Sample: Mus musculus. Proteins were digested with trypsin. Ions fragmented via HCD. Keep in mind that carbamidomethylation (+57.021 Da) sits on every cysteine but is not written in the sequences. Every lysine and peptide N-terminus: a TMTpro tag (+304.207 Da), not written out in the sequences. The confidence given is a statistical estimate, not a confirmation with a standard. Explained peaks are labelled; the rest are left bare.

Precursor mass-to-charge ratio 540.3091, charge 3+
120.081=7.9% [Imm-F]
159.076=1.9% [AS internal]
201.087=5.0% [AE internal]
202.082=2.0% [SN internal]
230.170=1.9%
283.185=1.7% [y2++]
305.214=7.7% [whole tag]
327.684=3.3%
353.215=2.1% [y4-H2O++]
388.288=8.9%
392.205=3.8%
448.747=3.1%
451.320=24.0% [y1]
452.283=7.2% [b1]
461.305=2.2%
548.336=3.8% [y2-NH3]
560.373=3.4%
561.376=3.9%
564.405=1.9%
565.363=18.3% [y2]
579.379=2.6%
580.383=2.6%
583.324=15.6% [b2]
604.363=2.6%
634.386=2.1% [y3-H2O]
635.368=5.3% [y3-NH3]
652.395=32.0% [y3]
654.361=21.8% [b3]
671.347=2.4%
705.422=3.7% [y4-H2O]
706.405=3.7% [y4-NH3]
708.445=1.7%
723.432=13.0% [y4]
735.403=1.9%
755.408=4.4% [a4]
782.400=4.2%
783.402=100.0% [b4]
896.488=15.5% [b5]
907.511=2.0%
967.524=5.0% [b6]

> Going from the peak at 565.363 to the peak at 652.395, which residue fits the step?
That is a gap of 87.032, so it matches serine (S) (residue mass 87.032).

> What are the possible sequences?
FMAELASNK (near certain)

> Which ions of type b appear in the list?
b1, b2, b3, b4, b5 and b6.

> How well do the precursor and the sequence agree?
m/z calculated: 540.3088. Resulting error: +0.6 ppm.

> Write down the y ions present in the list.
y1, y2, y3 and y4.